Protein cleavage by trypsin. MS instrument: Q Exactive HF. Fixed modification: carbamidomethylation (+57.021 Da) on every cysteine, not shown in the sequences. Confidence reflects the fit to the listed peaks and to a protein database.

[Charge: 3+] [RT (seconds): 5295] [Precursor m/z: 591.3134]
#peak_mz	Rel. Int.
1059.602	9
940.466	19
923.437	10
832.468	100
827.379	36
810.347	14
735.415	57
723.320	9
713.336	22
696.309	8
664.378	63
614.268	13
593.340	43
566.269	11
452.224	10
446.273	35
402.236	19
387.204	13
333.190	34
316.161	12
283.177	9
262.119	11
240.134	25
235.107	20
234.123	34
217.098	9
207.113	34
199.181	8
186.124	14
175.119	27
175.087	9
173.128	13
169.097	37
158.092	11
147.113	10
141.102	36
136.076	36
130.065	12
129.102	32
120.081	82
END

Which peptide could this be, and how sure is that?
NFNTHVNIPAAFIGTR 0.99

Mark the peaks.
immonium F 120.081, int. PA-CO 141.102, y1-NH3+ 158.092, int. PA 169.097, y1+ 175.119, a2+ 234.123, int. PAA 240.134, b2+ 262.119, y3-NH3+ 316.161, y3+ 333.190, int. PAAF 387.204, y4+ 446.273, int. NTHV 452.224, y5+ 593.340, b5+ 614.268, y6+ 664.378, b6-NH3+ 696.309, b6+ 713.336, y7+ 735.415, b7-NH3+ 810.347, b7+ 827.379, y8+ 832.468, b8-NH3+ 923.437, b8+ 940.466, y10+ 1059.602

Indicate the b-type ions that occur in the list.
b2, b5, b6, b7 and b8.

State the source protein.
Actin cortical patch protein Sur7 (KXV57_003255, A0A229Y7E0), residues 91 to 106.

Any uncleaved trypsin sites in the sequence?
No missed sites.